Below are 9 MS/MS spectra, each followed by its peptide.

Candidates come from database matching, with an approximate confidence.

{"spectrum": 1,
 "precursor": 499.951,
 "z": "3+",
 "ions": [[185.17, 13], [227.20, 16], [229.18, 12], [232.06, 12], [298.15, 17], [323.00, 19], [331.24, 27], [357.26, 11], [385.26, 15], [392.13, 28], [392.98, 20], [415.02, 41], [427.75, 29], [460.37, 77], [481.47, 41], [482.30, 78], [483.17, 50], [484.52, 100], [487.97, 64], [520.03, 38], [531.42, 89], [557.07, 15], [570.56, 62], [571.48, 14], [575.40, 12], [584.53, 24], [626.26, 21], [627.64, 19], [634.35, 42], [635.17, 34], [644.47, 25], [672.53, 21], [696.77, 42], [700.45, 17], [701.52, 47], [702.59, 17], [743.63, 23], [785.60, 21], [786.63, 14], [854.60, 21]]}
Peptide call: NKNEAILALAEVGR, probability 99%
Bond coverage: 7 of 13
Explained peaks: {"y6 2+": 323.00, "y3": 331.24, "b3": 357.26, "y8 2+": 415.02, "b8 2+": 427.75, "y4": 460.37, "b9 2+": 484.52, "b10 2+": 520.03, "y5": 531.42, "b11-H2O 2+": 575.40, "b11 2+": 584.53, "b12 2+": 634.35, "y6": 644.47, "b8": 854.60}

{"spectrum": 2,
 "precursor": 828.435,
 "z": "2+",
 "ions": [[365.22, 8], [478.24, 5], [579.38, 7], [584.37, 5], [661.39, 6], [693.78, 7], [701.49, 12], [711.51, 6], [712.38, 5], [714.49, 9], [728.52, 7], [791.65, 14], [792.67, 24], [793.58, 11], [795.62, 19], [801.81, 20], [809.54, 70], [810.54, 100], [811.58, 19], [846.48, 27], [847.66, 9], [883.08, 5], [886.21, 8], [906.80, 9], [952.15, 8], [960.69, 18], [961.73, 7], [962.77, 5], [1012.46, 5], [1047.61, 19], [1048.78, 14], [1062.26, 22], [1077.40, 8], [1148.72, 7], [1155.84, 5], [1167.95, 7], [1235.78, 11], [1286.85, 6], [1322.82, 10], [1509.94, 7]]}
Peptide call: AYVSSTSNPVATIAFK, probability 99%
Bond coverage: 11 of 15
Explained peaks: {"y3": 365.22, "y4": 478.24, "y5": 579.38, "y14 2+": 711.51, "b8": 810.54, "b8 iso1": 811.58, "y8": 846.48, "y8 iso1": 847.66, "y9": 960.69, "y9 iso1": 961.73, "y10": 1047.61, "y10 iso1": 1048.78, "b11": 1077.40, "y11": 1148.72, "y12": 1235.78, "y13": 1322.82, "b15": 1509.94}

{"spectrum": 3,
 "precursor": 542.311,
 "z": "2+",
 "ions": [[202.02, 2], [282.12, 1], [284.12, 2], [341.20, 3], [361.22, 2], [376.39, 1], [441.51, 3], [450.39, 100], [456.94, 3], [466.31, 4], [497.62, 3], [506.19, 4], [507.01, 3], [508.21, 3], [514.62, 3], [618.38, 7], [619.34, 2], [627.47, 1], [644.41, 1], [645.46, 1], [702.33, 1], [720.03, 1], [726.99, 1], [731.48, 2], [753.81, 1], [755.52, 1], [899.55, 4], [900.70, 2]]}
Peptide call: IAPAISGIADR, probability 99%
Bond coverage: 4 of 10
Explained peaks: {"y3": 361.22, "y9 2+": 450.39, "b5": 466.31, "y6": 618.38, "y6 iso1": 619.34, "y7": 731.48, "y9": 899.55, "y9 iso1": 900.70}

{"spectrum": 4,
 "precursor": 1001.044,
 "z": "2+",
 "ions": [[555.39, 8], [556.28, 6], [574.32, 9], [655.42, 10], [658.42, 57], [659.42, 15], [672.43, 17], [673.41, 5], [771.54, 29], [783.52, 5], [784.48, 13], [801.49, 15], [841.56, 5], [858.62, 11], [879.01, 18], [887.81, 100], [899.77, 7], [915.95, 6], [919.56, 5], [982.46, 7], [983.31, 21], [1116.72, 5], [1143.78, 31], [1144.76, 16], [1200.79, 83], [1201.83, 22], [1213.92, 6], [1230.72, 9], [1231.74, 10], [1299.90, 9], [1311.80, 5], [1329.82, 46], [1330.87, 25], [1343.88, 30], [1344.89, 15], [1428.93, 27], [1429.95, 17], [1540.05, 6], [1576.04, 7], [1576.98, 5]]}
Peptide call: LNPTFVEGPFQLPVSSIR, probability 99%
Bond coverage: 10 of 17
Explained peaks: {"b5-H2O": 555.39, "b6-NH3": 655.42, "y6": 658.42, "y6 iso1": 659.42, "b6": 672.43, "b6 iso1": 673.41, "y7": 771.54, "b7-H2O": 783.52, "b7-NH3": 784.48, "b7": 801.49, "b8-NH3": 841.56, "b8": 858.62, "y16 2+": 887.81, "y8": 899.77, "y10": 1143.78, "y10 iso1": 1144.76, "y11": 1200.79, "y11 iso1": 1201.83, "b11": 1230.72, "y12-H2O": 1311.80, "y12": 1329.82, "y12 iso1": 1330.87, "b12": 1343.88, "b12 iso1": 1344.89, "y13": 1428.93, "y13 iso1": 1429.95, "b14": 1540.05, "y14": 1576.04, "y14 iso1": 1576.98}

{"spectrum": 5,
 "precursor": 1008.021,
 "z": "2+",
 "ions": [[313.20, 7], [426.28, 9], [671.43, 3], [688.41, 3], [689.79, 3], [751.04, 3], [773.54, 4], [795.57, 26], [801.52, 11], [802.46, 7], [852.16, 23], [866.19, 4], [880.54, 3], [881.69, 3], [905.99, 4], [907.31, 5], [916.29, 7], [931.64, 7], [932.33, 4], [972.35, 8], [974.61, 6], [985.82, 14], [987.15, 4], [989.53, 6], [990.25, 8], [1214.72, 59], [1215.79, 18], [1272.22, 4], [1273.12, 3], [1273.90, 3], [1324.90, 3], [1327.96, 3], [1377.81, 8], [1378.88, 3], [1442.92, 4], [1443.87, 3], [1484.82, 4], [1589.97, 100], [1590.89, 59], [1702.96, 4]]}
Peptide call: ALQLPDYPDANELESVLK, probability 90%
Bond coverage: 8 of 17
Explained peaks: {"b3": 313.20, "b4": 426.28, "y6-NH3": 671.43, "y6": 688.41, "a7": 773.54, "y14 2+": 795.57, "b7": 801.52, "b7 iso1": 802.46, "y15 2+": 852.16, "b8-H2O": 880.54, "y16 2+": 916.29, "y8": 931.64, "y17 2+": 972.35, "y11": 1214.72, "y11 iso1": 1215.79, "y12": 1377.81, "y12 iso1": 1378.88, "y14": 1589.97, "y14 iso1": 1590.89, "y15": 1702.96}

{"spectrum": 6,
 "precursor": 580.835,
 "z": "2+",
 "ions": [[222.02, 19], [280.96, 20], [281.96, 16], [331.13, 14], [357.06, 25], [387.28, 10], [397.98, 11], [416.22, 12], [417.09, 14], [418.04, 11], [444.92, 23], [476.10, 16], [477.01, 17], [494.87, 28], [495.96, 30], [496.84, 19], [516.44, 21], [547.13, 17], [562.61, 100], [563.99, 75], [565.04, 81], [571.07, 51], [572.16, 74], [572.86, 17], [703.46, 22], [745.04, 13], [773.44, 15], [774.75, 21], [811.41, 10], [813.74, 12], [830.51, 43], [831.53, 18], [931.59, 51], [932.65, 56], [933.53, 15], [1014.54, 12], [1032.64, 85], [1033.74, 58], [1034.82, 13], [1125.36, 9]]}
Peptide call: KTTGASVEVLR, probability 99%
Bond coverage: 5 of 10
Explained peaks: {"b3": 331.13, "y3 or y7 2+": 387.28, "y4": 516.44, "prec-H2O 2+": 572.16, "y7": 773.44, "y8": 830.51, "y8 iso1": 831.53, "y9": 931.59, "y10-H2O": 1014.54, "y10": 1032.64, "y10 iso1": 1033.74}

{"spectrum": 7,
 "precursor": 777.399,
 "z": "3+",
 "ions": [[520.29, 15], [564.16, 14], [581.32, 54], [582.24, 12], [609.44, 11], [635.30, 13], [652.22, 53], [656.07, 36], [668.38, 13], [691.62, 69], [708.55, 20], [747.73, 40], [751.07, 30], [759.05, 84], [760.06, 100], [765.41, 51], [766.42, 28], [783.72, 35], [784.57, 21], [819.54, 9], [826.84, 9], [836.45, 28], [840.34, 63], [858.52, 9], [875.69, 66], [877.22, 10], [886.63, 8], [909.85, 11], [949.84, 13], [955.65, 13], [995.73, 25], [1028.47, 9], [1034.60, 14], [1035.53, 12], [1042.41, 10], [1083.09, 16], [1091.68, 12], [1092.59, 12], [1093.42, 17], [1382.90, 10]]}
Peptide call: VPIVSIVTGEGGSGGALAIAC[Carbamidomethyl]C[Carbamidomethyl]NK, probability 90%
Bond coverage: 10 of 23
Explained peaks: {"y4": 581.32, "y4 iso1": 582.24, "b6": 609.44, "y5-NH3": 635.30, "y5": 652.22, "b15 2+": 656.07, "y14 2+": 668.38, "b16 2+": 691.62, "b7": 708.55, "b17 2+": 747.73, "y6": 765.41, "y6 iso1": 766.42, "b18 2+": 783.72, "y7": 836.45, "b19 2+": 840.34, "b20 2+": 875.69, "b21 2+": 955.65, "b10": 995.73, "b11-H2O": 1034.60, "b12-H2O": 1091.68}

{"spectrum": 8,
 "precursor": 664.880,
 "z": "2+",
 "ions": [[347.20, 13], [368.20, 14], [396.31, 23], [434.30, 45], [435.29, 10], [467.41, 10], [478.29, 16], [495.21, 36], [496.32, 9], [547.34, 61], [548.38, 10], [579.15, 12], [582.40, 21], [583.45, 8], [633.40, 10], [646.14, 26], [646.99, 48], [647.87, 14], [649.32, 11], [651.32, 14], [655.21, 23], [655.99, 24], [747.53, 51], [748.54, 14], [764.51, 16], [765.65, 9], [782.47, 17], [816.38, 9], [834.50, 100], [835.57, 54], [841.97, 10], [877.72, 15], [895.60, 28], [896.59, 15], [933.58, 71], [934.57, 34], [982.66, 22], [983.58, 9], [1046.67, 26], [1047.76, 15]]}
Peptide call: GPQIVSSIISTAR, probability 99%
Bond coverage: 7 of 12
Explained peaks: {"y3": 347.20, "a4": 368.20, "b4": 396.31, "y4": 434.30, "y4 iso1": 435.29, "y9 2+ or a5": 467.41, "b5-NH3": 478.29, "b5": 495.21, "b5 iso1": 496.32, "y5": 547.34, "y5 iso1": 548.38, "b6": 582.40, "b6 iso1": 583.45, "b7-H2O": 651.32, "prec-H2O 2+": 655.99, "y7": 747.53, "y7 iso1": 748.54, "b8-H2O": 764.51, "b8-H2O iso1": 765.65, "b8": 782.47, "y8": 834.50, "y8 iso1": 835.57, "b9": 895.60, "b9 iso1": 896.59, "y9": 933.58, "y9 iso1": 934.57, "b10": 982.66, "b10 iso1": 983.58, "y10": 1046.67, "y10 iso1": 1047.76}

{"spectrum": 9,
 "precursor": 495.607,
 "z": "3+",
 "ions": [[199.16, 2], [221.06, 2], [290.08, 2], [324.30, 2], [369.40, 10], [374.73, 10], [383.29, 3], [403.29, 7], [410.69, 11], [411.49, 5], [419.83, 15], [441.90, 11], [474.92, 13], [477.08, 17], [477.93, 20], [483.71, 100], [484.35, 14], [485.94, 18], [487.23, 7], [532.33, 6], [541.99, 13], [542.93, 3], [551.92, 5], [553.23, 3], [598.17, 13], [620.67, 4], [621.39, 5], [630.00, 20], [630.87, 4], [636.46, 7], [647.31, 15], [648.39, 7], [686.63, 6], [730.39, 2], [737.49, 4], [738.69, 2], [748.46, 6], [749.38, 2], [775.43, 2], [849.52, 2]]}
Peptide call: IIRPGVTTDEIDR, probability 99%
Bond coverage: 10 of 12
Explained peaks: {"a2": 199.16, "y2": 290.08, "y5 2+": 324.30, "b7 2+": 369.40, "y6 2+": 374.73, "b3": 383.29, "y3": 403.29, "b8 2+": 419.83, "y8 2+": 474.92, "b9 2+": 477.08, "y4": 532.33, "b10 2+": 541.99, "y10 2+": 551.92, "b11 2+": 598.17, "y11 2+": 630.00, "b6": 636.46, "y5": 647.31, "y5 iso1": 648.39, "y12 2+": 686.63, "b7": 737.49, "b7 iso1": 738.69, "y6": 748.46, "y6 iso1": 749.38, "y7": 849.52}

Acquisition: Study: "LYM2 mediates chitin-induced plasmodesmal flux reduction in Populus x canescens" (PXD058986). Sample: Populus tremula x Populus alba. Protease: trypsin. Instrument | LTQ Orbitrap Velos. Fragment m/z values are accurate only to about 0.5.